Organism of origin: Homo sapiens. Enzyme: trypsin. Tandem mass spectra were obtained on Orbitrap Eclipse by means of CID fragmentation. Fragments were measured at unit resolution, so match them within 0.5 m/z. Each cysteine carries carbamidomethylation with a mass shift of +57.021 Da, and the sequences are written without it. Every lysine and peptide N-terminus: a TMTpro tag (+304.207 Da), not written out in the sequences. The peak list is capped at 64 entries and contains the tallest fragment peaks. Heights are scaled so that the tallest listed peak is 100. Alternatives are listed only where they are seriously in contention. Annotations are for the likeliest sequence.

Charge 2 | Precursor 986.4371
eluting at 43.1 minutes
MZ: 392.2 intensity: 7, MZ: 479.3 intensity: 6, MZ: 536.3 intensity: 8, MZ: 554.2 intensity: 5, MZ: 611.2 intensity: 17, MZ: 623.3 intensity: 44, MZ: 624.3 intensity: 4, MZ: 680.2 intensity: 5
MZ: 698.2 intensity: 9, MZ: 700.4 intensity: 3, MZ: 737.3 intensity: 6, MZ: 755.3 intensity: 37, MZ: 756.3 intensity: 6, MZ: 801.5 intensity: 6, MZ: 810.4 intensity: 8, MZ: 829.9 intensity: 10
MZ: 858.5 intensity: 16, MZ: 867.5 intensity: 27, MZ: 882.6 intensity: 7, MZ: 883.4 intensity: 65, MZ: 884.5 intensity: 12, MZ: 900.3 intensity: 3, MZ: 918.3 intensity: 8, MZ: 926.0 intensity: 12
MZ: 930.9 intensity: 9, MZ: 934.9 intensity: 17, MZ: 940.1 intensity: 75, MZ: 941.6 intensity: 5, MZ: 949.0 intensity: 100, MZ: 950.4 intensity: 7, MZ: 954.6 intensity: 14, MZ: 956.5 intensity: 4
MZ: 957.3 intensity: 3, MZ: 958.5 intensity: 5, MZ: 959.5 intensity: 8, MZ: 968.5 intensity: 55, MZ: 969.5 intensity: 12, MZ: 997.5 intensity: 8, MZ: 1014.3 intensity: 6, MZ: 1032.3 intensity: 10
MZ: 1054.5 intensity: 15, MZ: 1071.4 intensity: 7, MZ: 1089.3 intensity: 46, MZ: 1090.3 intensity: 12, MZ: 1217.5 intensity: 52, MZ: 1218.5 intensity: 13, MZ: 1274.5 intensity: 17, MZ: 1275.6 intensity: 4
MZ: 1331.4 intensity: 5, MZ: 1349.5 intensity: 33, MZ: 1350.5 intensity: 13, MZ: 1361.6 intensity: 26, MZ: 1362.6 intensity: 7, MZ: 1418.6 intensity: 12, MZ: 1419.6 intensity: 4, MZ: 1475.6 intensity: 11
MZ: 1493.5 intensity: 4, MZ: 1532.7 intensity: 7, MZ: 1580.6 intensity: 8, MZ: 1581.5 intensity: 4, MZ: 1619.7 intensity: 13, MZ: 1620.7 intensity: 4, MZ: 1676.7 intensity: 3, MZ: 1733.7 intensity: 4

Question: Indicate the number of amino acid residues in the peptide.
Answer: A total of 20 residues.

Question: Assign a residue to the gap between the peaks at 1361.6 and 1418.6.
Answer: The gap equals 57.0 and corresponds to glycine (G), which has a residue mass of 57.0.

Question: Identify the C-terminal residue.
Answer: It is glycine (G).

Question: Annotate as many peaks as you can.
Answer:
| m/z | ion |
|---|---|
| 392.2 | b1 |
| 479.3 | b2 |
| 536.3 | b3 |
| 554.2 | y7 |
| 611.2 | y8 |
| 623.3 | b4 |
| 624.3 | b4 isotope |
| 680.2 | y9-H2O |
| 698.2 | y9 |
| 737.3 | y10-H2O |
| 755.3 | y10 |
| 756.3 | y10 isotope |
| 883.4 | b6 |
| 884.5 | b6 isotope |
| 900.3 | y11-H2O |
| 918.3 | y11 |
| 997.5 | b8 |
| 1014.3 | y13-H2O |
| 1032.3 | y13 |
| 1054.5 | b9 |
| 1071.4 | y14-H2O |
| 1089.3 | y14 |
| 1090.3 | y14 isotope |
| 1217.5 | b10 |
| 1218.5 | b10 isotope |
| 1274.5 | b11 |
| 1275.6 | b11 isotope |
| 1331.4 | y16-H2O |
| 1349.5 | y16 |
| 1350.5 | y16 isotope |
| 1361.6 | b12 |
| 1362.6 | b12 isotope |
| 1418.6 | b13 |
| 1419.6 | b13 isotope |
| 1475.6 | b14 |
| 1493.5 | y18 |
| 1532.7 | b15 |
| 1580.6 | y19 |
| 1581.5 | y19 isotope |
| 1619.7 | b16 |
| 1620.7 | b16 isotope |
| 1676.7 | b17 |
| 1733.7 | b18 |

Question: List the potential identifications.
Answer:
- SSGSPYGGGYGSGGGSGGYG [0.99]

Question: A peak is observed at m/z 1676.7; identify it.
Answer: The annotation at m/z 1676.7 is b17, which stands for the first 17 residues (SSGSPYGGGYGSGGGSG), charge 1+.

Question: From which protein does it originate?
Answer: Heterogeneous nuclear ribonucleoprotein A3 (HNRNPA3, P51991), residues 355 to 374.

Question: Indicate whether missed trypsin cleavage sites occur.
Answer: The peptide contains none.

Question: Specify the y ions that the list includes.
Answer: y7, y8, y9, y10, y11, y13, y14, y16, y18 and y19.